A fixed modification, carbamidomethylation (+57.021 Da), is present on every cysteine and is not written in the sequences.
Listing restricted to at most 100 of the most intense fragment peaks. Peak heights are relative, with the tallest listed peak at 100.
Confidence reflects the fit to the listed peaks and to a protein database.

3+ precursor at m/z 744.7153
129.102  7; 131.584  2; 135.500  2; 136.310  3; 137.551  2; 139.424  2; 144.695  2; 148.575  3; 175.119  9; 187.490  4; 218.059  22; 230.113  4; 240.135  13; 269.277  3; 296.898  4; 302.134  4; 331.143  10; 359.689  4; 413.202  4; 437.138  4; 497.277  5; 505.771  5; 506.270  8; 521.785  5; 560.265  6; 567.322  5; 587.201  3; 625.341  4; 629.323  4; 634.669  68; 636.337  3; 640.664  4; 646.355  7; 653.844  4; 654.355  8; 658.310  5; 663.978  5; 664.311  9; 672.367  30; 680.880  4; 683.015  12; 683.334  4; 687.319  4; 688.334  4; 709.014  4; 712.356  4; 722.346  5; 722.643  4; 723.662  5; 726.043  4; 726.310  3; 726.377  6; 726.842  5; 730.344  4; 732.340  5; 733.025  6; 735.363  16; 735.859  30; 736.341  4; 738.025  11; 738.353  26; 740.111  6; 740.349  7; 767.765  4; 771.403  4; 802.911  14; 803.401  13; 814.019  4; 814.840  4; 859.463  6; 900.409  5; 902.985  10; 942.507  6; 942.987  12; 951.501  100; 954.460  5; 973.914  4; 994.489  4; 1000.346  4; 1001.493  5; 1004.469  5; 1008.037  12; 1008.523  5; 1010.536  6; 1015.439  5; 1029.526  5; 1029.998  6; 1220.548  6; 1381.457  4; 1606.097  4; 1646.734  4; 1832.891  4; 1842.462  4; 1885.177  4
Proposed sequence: GCLPSIDEARPAGPGPAPASRR
Certainty: 90%
Mods: only the fixed ones
Theoretical neutral mass: 2231.1229 Da
Share of listed intensity explained: 44%
Backbone bonds with an ion: 8 of 21
Peak identities: 951.501 is y19^2 | 634.669 is y19^3 | 672.367 is y14-17^2 | 218.059 is b2 | 802.911 is y16^2 | 240.135 is int(APA) | 1008.037 is y20^2 | 942.987 is y19-17^2 | 902.985 is y18^2 | 331.143 is b3 | 175.119 is y1 | 859.463 is y17^2 | 942.507 is y19-18^2 | 567.322 is y12^2 | 1029.526 is b21^2 | 680.880 is y14^2 | 413.202 is int(PSID)

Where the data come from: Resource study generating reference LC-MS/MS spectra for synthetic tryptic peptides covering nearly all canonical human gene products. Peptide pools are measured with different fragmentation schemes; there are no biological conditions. Experimental condition: run type: standard. Fragmented by HCD. No biological sample was used; the peptides were synthesised.